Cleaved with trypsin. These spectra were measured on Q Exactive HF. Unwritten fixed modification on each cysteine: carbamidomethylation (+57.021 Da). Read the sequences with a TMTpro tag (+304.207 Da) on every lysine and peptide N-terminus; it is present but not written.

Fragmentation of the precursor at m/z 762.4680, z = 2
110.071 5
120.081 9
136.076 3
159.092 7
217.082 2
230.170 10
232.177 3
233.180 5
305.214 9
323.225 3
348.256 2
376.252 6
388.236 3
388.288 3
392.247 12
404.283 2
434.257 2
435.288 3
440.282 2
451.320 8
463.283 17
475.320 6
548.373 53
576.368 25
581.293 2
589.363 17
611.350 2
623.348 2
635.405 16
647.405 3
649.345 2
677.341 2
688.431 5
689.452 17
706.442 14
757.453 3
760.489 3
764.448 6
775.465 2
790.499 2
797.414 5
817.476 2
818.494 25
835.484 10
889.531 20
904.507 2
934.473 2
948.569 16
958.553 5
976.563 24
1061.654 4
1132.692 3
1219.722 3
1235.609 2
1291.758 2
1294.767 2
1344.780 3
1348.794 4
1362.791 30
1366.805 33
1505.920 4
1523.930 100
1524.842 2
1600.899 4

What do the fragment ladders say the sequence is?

The precursor at m/z 762.4680, charge 2+, has a neutral mass of 1522.921 Da.

Reading from the C-terminal end, the y series starts at water plus a proton (19.018):
y1 451.320: +432.302 = K(+304.21)
y2 548.373: +97.053 = P
y3 635.405: +87.032 = S
y4 706.442: +71.037 = A
y5 835.484: +129.042 = E
y6 948.569: +113.085 = L/I
y7 1061.654: +113.085 = L/I
y8 1132.692: +71.038 = A
Mass difference, last y ion to MH+: 391.24 = S with the terminal +304.21

Reading from the N-terminal end, the b series starts at a proton (1.007):
b1 392.247: +391.240 = S with the terminal +304.21
b2 463.283: +71.036 = A
b3 576.368: +113.085 = L/I
b4 689.452: +113.084 = L/I
b5 818.494: +129.042 = E
b6 889.531: +71.037 = A
b7 976.563: +87.032 = S
Interval from the last b ion to the full peptide (MH+ less H2O): 529.36 = a gap that fits K(+304.21) + P (order open)

Peptide match SAILEASPK; calc. mass 1522.922 Da. These steps cannot tell L from I.

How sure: 99%
Fragment assignments: [(1523.93, "parent"), (548.37, "y2"), (576.37, "b3"), (818.49, "b5"), (976.56, "b7"), (889.53, "b6"), (689.45, "b4"), (463.28, "b2"), (635.41, "y3"), (948.57, "y6"), (706.44, "y4"), (392.25, "b1"), (835.48, "y5"), (305.21, "intact tag"), (451.32, "y1"), (688.43, "y4-H2O"), (958.55, "b7-H2O"), (1061.65, "y7"), (1132.69, "y8"), (435.29, "a2"), (790.50, "a5"), (817.48, "y5-H2O")]